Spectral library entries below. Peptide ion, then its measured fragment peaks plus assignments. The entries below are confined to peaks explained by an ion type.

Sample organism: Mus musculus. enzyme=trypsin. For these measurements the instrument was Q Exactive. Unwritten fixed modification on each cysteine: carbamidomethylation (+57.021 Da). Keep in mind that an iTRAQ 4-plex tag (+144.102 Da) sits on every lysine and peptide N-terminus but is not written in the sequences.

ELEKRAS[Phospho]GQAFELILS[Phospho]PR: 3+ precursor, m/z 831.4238
102.06 <9> <imm E>
120.08 <18> <imm F>
145.11 <17> <cleaved tag>
175.12 <40> <y1>
246.16 <12> <a1>
272.17 <100> <y2>
454.28 <17> <y4-H3PO4>
472.79 <12> <b5^2>
542.82 <12> <b7-H3PO4^2>
567.36 <11> <y5-H3PO4>
635.36 <19> <b9-H3PO4^2>
670.88 <14> <b10-H3PO4^2>
680.44 <22> <y6-H3PO4>
744.41 <10> <b11-H3PO4^2>
808.93 <46> <b12-H3PO4^2>
865.48 <24> <b13-H3PO4^2>
956.55 <14> <y8-H3PO4>
1027.59 <11> <y9-H3PO4>
Confidence: almost certain

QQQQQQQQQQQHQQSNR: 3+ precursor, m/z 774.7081
101.07 <100> <imm Q>
110.07 <55> <imm H>
145.11 <25> <cleaved tag>
175.12 <40> <y1>
257.12 <68> <internal-QQ>
266.12 <16> <internal-QH>
273.17 <47> <b1>
289.16 <16> <y2>
376.19 <41> <y3>
385.18 <40> <internal-QQQ>
401.23 <44> <b2>
501.29 <16> <a3>
504.25 <52> <y4>
529.29 <75> <b3>
615.28 <22> <y5-NH3>
632.31 <66> <y5>
640.32 <16> <b4-NH3>
657.34 <68> <b4>
752.34 <19> <y6-NH3>
768.38 <14> <b5-NH3>
769.37 <81> <y6>
785.40 <51> <b5>
880.40 <18> <y7-NH3>
897.43 <41> <y7>
913.46 <29> <b6>
1008.46 <19> <y8-NH3>
1025.49 <31> <y8>
1041.52 <14> <b7>
1153.55 <24> <y9>
1281.61 <16> <y10>
Confidence: almost certain

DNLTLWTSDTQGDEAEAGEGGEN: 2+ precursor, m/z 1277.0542
102.06 <15> <imm E>
133.06 <29> <y1>
159.08 <5> <internal-GE-CO>
187.07 <32> <internal-GE>
201.09 <12> <internal-EA>
244.09 <59> <y2-H2O>
245.08 <6> <y2-NH3>
258.11 <4> <internal-EAG>
260.14 <9> <b1>
262.10 <8> <y2>
301.11 <13> <y3-H2O>
319.12 <5> <y3>
358.14 <10> <y4-H2O>
359.12 <6> <y4-NH3>
374.18 <25> <b2>
376.15 <11> <y4>
430.16 <7> <internal-QGDE>
459.27 <33> <a3>
487.26 <45> <b3>
562.21 <8> <y6>
570.30 <100> <b4-H2O>
588.31 <36> <b4>
673.40 <5> <a5>
683.39 <33> <b5-H2O>
701.39 <33> <b5>
859.48 <6> <a6>
887.47 <6> <b6>
Confidence: almost certain

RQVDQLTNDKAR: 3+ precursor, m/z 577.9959
101.07 <13> <imm Q>
112.09 <25> <imm R-NH3>
145.11 <13> <cleaved tag>
158.09 <9> <y1-NH3>
175.12 <84> <y1>
215.14 <9> <b2^2>
246.16 <9> <y2>
259.68 <70> <y3^2>
322.19 <100> <b4^2>
386.22 <53> <b5^2>
412.24 <10> <b2-NH3>
424.74 <11> <y6^2>
511.31 <8> <b3-NH3>
518.35 <22> <y3>
528.34 <8> <b3>
536.80 <20> <y8-NH3^2>
545.31 <13> <y8^2>
571.99 <8> <precursor-H2O^3>
572.32 <37> <precursor-NH3^3>
626.34 <21> <b4-NH3>
643.37 <65> <b4>
730.40 <8> <y5-NH3>
747.42 <25> <y5>
754.40 <10> <b5-NH3>
771.42 <32> <b5>
848.47 <30> <y6>
1214.62 <14> <b9>
Confidence: almost certain